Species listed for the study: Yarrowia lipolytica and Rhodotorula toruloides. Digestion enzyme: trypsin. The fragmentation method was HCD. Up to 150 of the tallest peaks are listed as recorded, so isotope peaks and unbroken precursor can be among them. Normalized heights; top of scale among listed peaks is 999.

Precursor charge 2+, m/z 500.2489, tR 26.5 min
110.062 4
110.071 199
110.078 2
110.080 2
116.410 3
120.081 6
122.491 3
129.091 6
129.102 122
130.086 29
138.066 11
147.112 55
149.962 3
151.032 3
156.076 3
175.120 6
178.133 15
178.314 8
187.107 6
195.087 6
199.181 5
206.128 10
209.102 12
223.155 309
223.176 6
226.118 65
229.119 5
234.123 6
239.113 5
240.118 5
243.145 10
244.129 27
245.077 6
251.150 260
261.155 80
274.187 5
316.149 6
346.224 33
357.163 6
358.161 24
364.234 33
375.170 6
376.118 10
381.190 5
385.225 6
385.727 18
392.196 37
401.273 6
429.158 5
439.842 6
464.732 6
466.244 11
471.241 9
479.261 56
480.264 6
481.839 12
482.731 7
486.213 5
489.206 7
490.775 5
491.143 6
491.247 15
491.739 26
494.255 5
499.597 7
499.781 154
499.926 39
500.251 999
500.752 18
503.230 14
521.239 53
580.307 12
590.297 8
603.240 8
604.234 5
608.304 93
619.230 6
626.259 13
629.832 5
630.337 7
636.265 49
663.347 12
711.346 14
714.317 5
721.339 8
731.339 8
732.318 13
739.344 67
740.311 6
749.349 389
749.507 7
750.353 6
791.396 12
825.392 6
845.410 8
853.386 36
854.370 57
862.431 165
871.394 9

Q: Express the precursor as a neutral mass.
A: The value is 998.483 Da, the product of (m/z − 1.00728) and 2.

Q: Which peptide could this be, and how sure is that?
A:
1. HIIDEMNK (prob. 0.99)

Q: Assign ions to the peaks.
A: 147.112: y1 | 261.155: y2 | 392.196: y3 | 521.239: y4 | 636.265: y5 | 749.349: y6 | 862.431: y7 | 251.150: b2 | 364.234: b3 | 479.261: b4 | 608.304: b5 | 739.344: b6 | 853.386: b7 | 129.102: y1-H2O | 130.086: y1-NH3 | 243.145: y2-H2O | 244.129: y2-NH3 | 375.170: y3-NH3 | 503.230: y4-H2O | 731.339: y6-H2O | 732.318: y6-NH3 | 845.410: y7-NH3 | 346.224: b3-H2O | 590.297: b5-H2O | 721.339: b6-H2O | 223.155: a2 | 580.307: a5 | 711.346: a6 | 825.392: a7 | 491.247: precursor-H2O^2 | 491.739: precursor-NH3^2 | 500.251: precursor^2 | 229.119: int(ID) | 245.077: int(DE) | 358.161: int(IDE) | 376.118: int(DEM) | 471.241: int(IIDE) | 110.071: immonium H | 480.264: b4 isotope | 500.752: precursor^2 isotope | 750.353: y6 isotope

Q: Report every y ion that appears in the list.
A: y1, y2, y3, y4, y5, y6 and y7.

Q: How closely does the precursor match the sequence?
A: The calculated m/z equals 500.2500; accordingly, the error equals -2.3 ppm.

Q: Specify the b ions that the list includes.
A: b2, b3, b4, b5, b6 and b7.